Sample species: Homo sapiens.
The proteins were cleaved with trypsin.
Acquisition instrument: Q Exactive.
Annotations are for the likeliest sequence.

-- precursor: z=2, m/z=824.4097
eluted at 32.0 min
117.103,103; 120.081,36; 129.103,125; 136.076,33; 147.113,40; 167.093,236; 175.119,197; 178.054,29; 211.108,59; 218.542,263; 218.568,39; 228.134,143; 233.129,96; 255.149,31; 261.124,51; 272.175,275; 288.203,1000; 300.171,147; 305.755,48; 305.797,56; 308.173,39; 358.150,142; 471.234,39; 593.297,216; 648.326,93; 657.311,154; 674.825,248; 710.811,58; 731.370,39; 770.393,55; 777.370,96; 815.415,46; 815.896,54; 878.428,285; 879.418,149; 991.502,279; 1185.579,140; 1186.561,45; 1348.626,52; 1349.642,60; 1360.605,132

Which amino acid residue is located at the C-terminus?
Arginine, symbol R.

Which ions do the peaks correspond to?
175.119 (y1+) | 288.203 (y2+) | 648.326 (y6+) | 777.370 (y7+) | 878.428 (y8+) | 991.502 (y9+) | 1185.579 (y10+) | 593.297 (y10++) | 1348.626 (y11+) | 674.825 (y11++) | 731.370 (y12++) | 300.171 (b2+) | 657.311 (b4+) | 770.393 (b5+) | 1360.605 (b11+) | 272.175 (a2+) | 815.415 (precursor-H2O++) | 815.896 (precursor-NH3++) | 358.150 (internal-YH(cam)) | 471.234 (internal-IYH(cam)) | 136.076 (imm. Y)

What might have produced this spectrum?
WIYH(cam)LTEGSTDLR
Confidence: 90%